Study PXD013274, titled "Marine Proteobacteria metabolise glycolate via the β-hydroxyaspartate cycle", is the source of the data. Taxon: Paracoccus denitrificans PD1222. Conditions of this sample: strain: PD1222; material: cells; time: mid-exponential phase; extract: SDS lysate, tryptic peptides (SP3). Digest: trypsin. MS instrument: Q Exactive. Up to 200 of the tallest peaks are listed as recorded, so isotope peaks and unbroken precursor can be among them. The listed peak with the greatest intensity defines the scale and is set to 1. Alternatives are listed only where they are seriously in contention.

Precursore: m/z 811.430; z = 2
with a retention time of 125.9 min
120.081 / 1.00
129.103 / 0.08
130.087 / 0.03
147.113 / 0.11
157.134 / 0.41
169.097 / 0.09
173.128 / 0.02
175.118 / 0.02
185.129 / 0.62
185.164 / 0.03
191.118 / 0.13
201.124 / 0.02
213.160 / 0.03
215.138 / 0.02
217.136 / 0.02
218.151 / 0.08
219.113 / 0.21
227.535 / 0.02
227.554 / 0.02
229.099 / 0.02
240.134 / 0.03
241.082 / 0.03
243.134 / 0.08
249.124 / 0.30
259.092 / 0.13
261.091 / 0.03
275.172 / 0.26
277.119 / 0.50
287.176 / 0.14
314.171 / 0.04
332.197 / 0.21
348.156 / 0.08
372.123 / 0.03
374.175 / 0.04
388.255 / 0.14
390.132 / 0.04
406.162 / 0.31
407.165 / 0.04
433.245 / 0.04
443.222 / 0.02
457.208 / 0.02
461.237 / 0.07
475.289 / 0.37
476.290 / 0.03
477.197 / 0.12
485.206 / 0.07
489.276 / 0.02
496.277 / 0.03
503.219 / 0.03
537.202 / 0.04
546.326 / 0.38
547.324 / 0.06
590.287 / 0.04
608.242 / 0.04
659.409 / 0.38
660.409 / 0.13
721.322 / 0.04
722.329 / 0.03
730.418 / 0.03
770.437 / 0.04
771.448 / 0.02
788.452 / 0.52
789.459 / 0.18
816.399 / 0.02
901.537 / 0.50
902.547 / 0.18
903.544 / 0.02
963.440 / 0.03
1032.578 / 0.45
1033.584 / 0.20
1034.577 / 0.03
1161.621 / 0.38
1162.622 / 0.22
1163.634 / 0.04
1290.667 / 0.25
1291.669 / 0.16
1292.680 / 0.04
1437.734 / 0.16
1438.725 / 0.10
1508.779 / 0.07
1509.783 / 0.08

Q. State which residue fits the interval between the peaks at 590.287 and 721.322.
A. The separation is 131.035, consistent with methionine (M) at residue mass 131.040.

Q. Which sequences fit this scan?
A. IAFEEMLELASLGAK, 0.99

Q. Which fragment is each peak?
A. y1 +K (147.113), y2 +A (218.151), y3 +G (275.172), y4 +L (388.255), y5 +S (475.289), y6 +A (546.326), y7 +L (659.409), y8 +E (788.452), y9 +L (901.537), y10 +M (1032.578), y11 +E (1161.621), y12 +E (1290.667), y13 +F (1437.734), y14 +A (1508.779), b2 +IA (185.129), b3 +F (332.197), b4 +E (461.237), b5 +E (590.287), b6 +M (721.322), y1-H2O (129.103), y1-NH3 (130.087), y2-NH3 (201.124), y8-H2O (770.437), b7-H2O (816.399), a2 (157.134), a4 (433.245), internal AF-CO (191.118), internal LE-CO (215.138), internal AF (219.113), internal EE-H2O (241.082), internal LE (243.134), internal FE-CO (249.124), internal EE (259.092), internal EM (261.091), internal FE (277.119), internal ELA (314.171), internal AFE (348.156), internal EEM-H2O (372.123), internal EML (374.175), internal EEM (390.132), internal FEE (406.162), internal AFEE (477.197), internal EEML (503.219), internal FEEM (537.202), F immonium (120.081), internal FEE isotope (407.165), y5 isotope (476.290), y7 isotope (660.409), b6 isotope (722.329), y8 isotope (789.459), y9 isotope (902.547), y9 2nd isotope (903.544), y10 isotope (1033.584), y11 isotope (1162.622), y11 2nd isotope (1163.634), y12 isotope (1291.669), y12 2nd isotope (1292.680), y14 isotope (1509.783)

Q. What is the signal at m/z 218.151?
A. The ion observed at m/z 218.151 is y2. It represents the last 2 residues (AK), charge 1+.

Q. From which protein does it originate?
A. Aspartokinase (Pden_0862, A1B0C9), residues 196 to 210.

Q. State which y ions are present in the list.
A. y1, y2, y3, y4, y5, y6, y7, y8, y9, y10, y11, y12, y13 and y14.